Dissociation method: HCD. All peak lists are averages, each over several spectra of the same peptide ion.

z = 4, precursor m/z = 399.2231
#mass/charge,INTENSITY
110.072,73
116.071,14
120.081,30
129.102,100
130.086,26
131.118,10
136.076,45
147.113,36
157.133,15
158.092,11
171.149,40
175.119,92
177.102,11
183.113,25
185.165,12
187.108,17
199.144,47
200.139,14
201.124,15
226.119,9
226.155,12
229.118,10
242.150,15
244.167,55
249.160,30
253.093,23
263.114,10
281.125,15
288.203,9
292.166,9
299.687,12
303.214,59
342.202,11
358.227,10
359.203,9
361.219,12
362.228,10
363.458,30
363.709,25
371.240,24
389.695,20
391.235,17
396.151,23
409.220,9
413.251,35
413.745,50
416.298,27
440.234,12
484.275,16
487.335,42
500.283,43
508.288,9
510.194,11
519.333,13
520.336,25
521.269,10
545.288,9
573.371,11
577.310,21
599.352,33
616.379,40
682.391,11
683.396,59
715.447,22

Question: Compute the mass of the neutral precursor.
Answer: Using (m/z − 1.00728) × 4, the mass is 1592.863 Da.

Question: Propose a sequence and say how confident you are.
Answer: (+42.01)-THDNKLQVEAIKR (prob. 99%)

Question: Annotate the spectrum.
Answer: 110.072 imm H, 116.071 a1, 158.092 y1-NH3, 175.119 y1, 200.139 y3-NH3^2+, 201.124 internal-VE-CO, 229.118 internal-VE, 242.150 internal-LQ, 253.093 internal-HD, 263.114 b2-H2O, 281.125 b2, 299.687 y5-H2O^2+, 303.214 y2, 358.227 y6^2+, 363.458 y12^4+, 363.709 y12^4+ 13C, 396.151 b3, 413.251 y7-H2O^2+, 413.745 y7-NH3^2+, 416.298 y3, 484.275 y12^3+, 487.335 y4, 510.194 b4, 599.352 y5-NH3, 616.379 y5, 715.447 y6